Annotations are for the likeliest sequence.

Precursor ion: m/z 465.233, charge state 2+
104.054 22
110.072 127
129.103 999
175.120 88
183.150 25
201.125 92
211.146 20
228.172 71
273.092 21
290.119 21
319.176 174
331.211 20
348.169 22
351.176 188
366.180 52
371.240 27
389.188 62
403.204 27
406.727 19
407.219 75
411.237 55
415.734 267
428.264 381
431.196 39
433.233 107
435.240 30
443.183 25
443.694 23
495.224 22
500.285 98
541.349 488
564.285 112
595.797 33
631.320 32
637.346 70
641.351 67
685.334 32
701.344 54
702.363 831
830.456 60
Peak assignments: y1 +R at 175.120; y3 +LM(ox) at 435.240; y4 +E at 564.285; y5 +H at 701.344; y5^2+ at 351.176; b3 +DLH at 366.180; b4 +E at 495.224; y3-CH4SO at 371.240; y4-CH4SO at 500.285; y5-CH4SO at 637.346; y5-CH4SO^2+ at 319.176; b3-H2O at 348.169; a2 at 201.125; precursor-CH4SO^2+ at 433.233; immonium M at 104.054; immonium H at 110.072
Best match: DLHELM(ox)R, 0.99
Molecular formula: C38H64N12O13S
Theoretical neutral mass: 928.4437 Da
Matched intensity: 26%
Bond coverage: 4 of 6
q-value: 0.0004
Source protein: Adenylyl-sulfate reductase subunit alpha (aprA, A0A4P6HRV0)
Position in protein: 587-593
Measured neutral mass: 928.451 Da
Order taken from the database: D1-L2, L5-M6

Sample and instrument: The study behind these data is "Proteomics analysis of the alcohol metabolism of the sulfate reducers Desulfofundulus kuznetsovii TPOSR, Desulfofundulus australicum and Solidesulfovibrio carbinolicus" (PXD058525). Sample conditions: material: cells; genotype: wild type; treatment: electron donor: methanol; dose: 20 mM; medium: sulfate basal medium with cobalt and vitamin B12; time: mid-exponential phase. The proteins had been digested by trypsin. Peptides were fragmented with HCD and the spectra were recorded on Orbitrap Exploris 480.